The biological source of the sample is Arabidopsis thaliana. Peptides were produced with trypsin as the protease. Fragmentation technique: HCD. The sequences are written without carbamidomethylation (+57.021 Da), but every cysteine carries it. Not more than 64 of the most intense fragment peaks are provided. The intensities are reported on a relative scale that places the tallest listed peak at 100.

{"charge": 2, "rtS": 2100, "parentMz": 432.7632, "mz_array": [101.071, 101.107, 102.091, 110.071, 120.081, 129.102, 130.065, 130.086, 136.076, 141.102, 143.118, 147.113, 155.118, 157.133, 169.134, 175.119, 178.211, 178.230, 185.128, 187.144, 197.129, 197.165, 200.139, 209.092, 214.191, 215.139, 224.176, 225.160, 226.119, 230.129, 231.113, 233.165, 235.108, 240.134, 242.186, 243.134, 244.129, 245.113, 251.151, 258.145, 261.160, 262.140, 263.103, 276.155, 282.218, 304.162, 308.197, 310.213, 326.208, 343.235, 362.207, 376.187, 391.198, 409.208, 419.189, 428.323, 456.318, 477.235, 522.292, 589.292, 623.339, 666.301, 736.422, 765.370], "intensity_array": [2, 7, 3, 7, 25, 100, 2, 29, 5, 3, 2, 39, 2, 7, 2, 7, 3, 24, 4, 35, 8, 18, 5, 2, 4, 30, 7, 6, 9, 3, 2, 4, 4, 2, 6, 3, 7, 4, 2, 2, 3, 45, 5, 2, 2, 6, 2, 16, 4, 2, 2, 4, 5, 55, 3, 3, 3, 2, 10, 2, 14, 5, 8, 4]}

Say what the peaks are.
mz,ion
147.113,y1
262.140,y2
409.208,y3
522.292,y4
623.339,y5
736.422,y6
242.186,b2
343.235,b3
456.318,b4
129.102,y1-H2O
130.086,y1-NH3
244.129,y2-H2O
245.113,y2-NH3
391.198,y3-H2O
224.176,b2-H2O
225.160,b2-NH3
326.208,b3-NH3
101.107,a1
214.191,a2
428.323,a4
187.144,internal LT-CO
197.129,internal LT-H2O
215.139,internal LT
233.165,internal IF-CO
235.108,internal FD-CO
261.160,internal IF
263.103,internal FD
362.207,internal TIF
376.187,internal IFD
477.235,internal TIFD
120.081,immonium F

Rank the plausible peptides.
KLTIFDK
Match probability: 0.99

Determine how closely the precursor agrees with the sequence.
Calculated m/z 432.7631 implies an error of +0.2 ppm.

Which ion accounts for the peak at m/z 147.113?
For m/z 147.113, the assignment is y1: the last residue (K), charge 1+.